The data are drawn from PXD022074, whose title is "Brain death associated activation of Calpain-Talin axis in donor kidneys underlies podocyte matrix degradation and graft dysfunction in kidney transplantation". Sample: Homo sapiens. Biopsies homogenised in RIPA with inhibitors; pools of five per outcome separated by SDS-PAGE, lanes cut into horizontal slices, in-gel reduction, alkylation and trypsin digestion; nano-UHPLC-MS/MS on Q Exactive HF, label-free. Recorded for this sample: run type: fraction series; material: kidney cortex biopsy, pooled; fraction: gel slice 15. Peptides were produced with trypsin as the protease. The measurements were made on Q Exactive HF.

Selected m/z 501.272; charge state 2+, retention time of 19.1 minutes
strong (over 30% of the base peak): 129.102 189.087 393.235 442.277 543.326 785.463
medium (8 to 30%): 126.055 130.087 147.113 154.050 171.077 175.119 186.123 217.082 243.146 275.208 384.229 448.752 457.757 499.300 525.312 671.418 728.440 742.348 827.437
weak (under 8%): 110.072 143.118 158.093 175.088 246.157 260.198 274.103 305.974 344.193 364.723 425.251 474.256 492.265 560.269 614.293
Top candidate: SEGGKTPVAR (prob. 0.99)
Modifications: none
Elemental formula: C41H72N14O15
Matched intensity: 65%
Bonds covered: 8 of 9
Protein: Inhibitor of nuclear factor kappa-B kinase-interacting protein (IKBIP, Q70UQ0)
Location: 24-33
Organism: Homo sapiens
Precursor neutral mass: 1000.529 Da
Residues whose order the peaks leave open: P7-V8
Peaks accounted for:
442.277 → y4
785.463 → y8
543.326 → y5
189.087 → a2
393.235 → y8^2+
217.082 → b2
175.119 → y1
186.123 → int. GK
448.752 → y9-H2O^2+
243.146 → int. GGK
457.757 → y9^2+
525.312 → y5-H2O
728.440 → y7
671.418 → y6
384.229 → y8-H2O^2+
344.193 → int. GGKT
274.103 → b3
425.251 → y4-NH3
492.265 → prec-H2O^2+
246.157 → y2
364.723 → y7^2+
560.269 → b6
158.093 → y1-NH3